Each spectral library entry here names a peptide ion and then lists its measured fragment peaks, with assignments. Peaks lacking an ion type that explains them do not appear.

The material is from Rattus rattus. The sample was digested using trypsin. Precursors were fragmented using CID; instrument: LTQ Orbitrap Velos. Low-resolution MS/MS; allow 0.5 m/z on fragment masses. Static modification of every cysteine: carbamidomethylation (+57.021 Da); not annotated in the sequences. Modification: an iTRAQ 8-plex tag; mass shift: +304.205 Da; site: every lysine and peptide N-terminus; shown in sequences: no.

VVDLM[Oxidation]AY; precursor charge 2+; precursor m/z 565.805
165.07/0.165 "y1-NH3" | 182.07/0.390 "y1"
253.19/0.454 "y2" | 376.38/0.073 "a1"
400.35/0.043 "y3" | 404.34/0.478 "b1"
503.36/0.650 "b2" | 727.46/0.665 "y6"
731.65/0.332 "b4" | 878.79/0.252 "b5"
949.83/1.000 "b6" | 950.80/0.336 "b6 isotope"
Estimated probability: 0.98